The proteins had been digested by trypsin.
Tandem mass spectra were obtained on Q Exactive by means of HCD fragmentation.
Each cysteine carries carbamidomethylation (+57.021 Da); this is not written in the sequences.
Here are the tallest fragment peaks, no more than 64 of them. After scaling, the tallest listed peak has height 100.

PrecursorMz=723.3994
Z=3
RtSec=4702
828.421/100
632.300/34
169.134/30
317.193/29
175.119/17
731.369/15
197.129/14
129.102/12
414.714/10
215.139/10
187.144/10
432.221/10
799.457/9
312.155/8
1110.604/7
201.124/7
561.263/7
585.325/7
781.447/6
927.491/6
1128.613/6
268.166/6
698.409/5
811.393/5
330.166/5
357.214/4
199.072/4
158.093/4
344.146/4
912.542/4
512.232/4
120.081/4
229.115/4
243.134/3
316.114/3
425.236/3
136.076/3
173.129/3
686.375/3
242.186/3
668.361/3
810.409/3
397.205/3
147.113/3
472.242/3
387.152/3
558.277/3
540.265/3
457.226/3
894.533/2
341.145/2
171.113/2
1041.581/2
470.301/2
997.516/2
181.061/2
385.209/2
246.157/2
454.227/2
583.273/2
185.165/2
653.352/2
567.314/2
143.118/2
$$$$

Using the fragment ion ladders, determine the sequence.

With a charge of 3+, the precursor at m/z 723.3994 amounts to 2167.176 Da as a neutral molecule.

Beginning at water plus a proton (19.018), read the y ions from the C-terminus:
y1 175.119: +156.101 = R
y2 246.157: +71.038 = A
y3 317.193: +71.036 = A
y4 432.221: +115.028 = D
y5 561.263: +129.042 = E
y6 632.300: +71.037 = A
y7 731.369: +99.069 = V
y8 828.421: +97.052 = P
y9 927.491: +99.070 = V
Whole peptide (MH+) minus the last y ion: 1240.69 = unidentified residues

The b series goes from the N-terminus, and its starting value is a proton (1.007):
b2 242.186: +241.179 = a mass that would fit K + L/I
b3 357.214: +115.028 = D
b4 470.301: +113.087 = L/I
b5 585.325: +115.024 = D
b6 698.409: +113.084 = L/I
b7 799.457: +101.048 = T
b8 912.542: +113.085 = L/I
b9 1041.581: +129.039 = E
b10 1128.613: +87.032 = S

Given the precursor mass, the b ion at 1128.613 and the y ion at 927.491 break bonds that are 113.09 apart: L/I

Combined: [241.179 Da]DLDLTLESLVPVAEDAAR. These steps give only the mass of each gap. L = Leu or Ile.

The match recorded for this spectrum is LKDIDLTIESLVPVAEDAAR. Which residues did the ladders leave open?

LK weighs 241.179, for the gap of 241.179.
Total: 2167.174 Da calculated, 2167.176 Da from the precursor.

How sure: 99%
Peak identities: 143.118 = int VA-CO, 158.093 = y1-NH3+, 169.134 = int VP-CO, 171.113 = int VA, 173.129 = int SL-CO, 175.119 = y1+, 187.144 = int LT-CO, 197.129 = int VP, 201.124 = int SL, 215.139 = int LT, 242.186 = b2+, 243.134 = int IE, 246.157 = y2+, 268.166 = int PVA, 312.155 = int DLT-H2O, 316.114 = int AED, 317.193 = y3+, 330.166 = int DLT, 344.146 = int DID, 357.214 = b3+, 387.152 = int AEDA, 414.714 = y8++, 432.221 = y4+, 470.301 = b4+, 472.242 = int KDID, 512.232 = int PVAED, 561.263 = y5+, 567.314 = b5-H2O+, 583.273 = int PVAEDA, 585.325 = b5+, 632.300 = y6+, 698.409 = b6+, 731.369 = y7+, 781.447 = b7-H2O+, 799.457 = b7+, 810.409 = y8-H2O+, 811.393 = y8-NH3+, 828.421 = y8+, 894.533 = b8-H2O+, 912.542 = b8+, 927.491 = y9+, 1041.581 = b9+, 1110.604 = b10-H2O+, 1128.613 = b10+